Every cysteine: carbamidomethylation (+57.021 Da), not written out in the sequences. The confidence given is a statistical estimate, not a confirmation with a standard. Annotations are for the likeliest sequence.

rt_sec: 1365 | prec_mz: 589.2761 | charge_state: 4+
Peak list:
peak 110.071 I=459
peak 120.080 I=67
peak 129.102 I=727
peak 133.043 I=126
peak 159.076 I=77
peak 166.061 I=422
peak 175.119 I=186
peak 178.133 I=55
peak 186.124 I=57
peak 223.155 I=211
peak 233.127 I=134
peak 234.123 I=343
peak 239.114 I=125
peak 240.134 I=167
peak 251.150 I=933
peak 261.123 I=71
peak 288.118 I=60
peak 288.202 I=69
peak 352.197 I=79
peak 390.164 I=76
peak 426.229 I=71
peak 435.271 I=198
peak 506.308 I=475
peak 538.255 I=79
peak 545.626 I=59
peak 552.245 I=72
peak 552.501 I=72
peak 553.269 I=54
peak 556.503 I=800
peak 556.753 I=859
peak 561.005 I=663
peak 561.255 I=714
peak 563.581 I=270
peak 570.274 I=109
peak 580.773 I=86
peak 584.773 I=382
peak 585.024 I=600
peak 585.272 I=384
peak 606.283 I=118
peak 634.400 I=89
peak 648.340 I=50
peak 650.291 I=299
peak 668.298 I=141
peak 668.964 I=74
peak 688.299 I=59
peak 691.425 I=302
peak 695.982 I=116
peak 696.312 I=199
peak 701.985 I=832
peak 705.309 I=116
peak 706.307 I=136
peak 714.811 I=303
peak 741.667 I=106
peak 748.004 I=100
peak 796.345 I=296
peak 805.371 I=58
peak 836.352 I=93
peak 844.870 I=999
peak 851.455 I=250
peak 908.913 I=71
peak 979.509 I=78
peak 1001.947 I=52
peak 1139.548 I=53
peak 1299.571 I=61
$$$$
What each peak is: 175.119 (y1 +R) | 288.202 (y2 +I) | 435.271 (y3 +F) | 506.308 (y4 +A) | 634.400 (y5 +K) | 691.425 (y6 +G) | 851.455 (y7 +C) | 426.229 (y7²⁺) | 979.509 (y8 +Q) | 1139.548 (y9 +C) | 570.274 (y9²⁺) | 1299.571 (y10 +C) | 650.291 (y10²⁺) | 714.811 (y11²⁺ +E) | 796.345 (y12²⁺ +Y) | 844.870 (y13²⁺ +P) | 563.581 (y13³⁺) | 908.913 (y14²⁺ +K) | 606.283 (y14³⁺) | 1001.947 (y16²⁺ +GE) | 668.298 (y16³⁺) | 701.985 (y17³⁺ +T) | 561.005 (y18⁴⁺ +H) | 251.150 (b2 +IH) | 352.197 (b3 +T) | 538.255 (b5 +GE) | 688.299 (b11²⁺) | 836.352 (y13-NH3²⁺) | 648.340 (b6-H2O) | 223.155 (a2) | 584.773 (precursor-H2O⁴⁺) | 585.024 (precursor-NH3⁴⁺) | 159.076 (int(TG)) | 186.124 (int(GK)) | 233.127 (int(PY-CO)) | 239.114 (int(HT)) | 261.123 (int(PY)) | 288.118 (int(TGE)) | 390.164 (int(PYE)) | 110.071 (Imm-H) | 120.080 (Imm-F) | 133.043 (Imm-C(cam)) | 561.255 (y18⁴⁺ isotope) | 585.272 (precursor-NH3⁴⁺ isotope)
Top hit: IHTGEKPYECCQCGKAFIR
Est. probability: 0.99
Mods: only the fixed ones
Molecular formula: C100H156N30O30S3
Theoretical neutral mass: 2353.0766 Da
Mass error: -0.5 ppm

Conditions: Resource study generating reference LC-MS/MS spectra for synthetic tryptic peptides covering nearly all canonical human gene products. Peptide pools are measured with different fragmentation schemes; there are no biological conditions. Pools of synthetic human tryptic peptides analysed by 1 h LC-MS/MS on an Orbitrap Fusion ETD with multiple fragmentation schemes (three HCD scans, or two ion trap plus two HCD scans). These are HCD spectra. No biological sample was used; the peptides were synthesised.